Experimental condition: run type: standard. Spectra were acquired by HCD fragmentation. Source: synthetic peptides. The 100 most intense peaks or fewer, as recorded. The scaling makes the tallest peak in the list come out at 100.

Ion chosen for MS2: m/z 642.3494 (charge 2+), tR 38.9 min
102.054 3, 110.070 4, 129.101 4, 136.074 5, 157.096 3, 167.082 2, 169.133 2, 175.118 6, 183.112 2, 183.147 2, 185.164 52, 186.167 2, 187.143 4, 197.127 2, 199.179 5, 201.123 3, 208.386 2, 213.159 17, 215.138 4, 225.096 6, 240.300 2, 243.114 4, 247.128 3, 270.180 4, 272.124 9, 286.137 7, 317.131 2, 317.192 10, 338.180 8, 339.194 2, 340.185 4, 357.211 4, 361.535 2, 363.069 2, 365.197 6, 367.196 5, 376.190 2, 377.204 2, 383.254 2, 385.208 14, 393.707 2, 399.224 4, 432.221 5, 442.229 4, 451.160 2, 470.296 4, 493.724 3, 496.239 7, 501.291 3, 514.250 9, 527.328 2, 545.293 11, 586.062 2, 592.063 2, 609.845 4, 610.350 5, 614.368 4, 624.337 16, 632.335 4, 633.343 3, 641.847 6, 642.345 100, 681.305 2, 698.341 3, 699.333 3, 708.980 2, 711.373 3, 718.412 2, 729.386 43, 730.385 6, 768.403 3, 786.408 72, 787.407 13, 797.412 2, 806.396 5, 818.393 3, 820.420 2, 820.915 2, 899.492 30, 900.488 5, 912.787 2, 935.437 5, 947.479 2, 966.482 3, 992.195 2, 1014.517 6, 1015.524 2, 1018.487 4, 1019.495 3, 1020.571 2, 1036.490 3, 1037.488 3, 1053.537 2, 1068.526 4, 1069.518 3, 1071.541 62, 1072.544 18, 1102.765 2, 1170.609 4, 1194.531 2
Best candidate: LVGDLGPSLDAAR
Certainty: 99%
Also possible: -
Modified residues: none
Elemental formula: C55H94N16O19
Calculated mass: 1282.6881 Da
Error: -3.0 ppm
Share of listed intensity explained: 70%
Cleavages seen: 10 of 12
Neutral mass: 1282.684 Da
Residues whose order the peaks leave open: S8-L9
Fragment annotation: 129.101 internal VG-CO, 157.096 internal VG, 175.118 y1, 183.112 internal SL-H2O, 185.164 a2, 186.167 a2 M+1, 201.123 internal SL, 213.159 b2, 270.180 b3, 272.124 internal VGD, 286.137 internal GDL, 317.192 y3, 357.211 a4, 365.197 y7^2, 367.196 b4-H2O, 385.208 b4, 393.707 y8^2, 432.221 y4, 632.335 y6, 633.343 y6 M+1, 642.345 p^2, 711.373 y7-H2O, 729.386 y7, 730.385 y7 M+1, 768.403 y8-H2O, 786.408 y8, 787.407 y8 M+1, 899.492 y9, 900.488 y9 M+1, 1014.517 y10, 1015.524 y10 M+1, 1053.537 y11-H2O, 1071.541 y11, 1072.544 y11 M+1, 1170.609 y12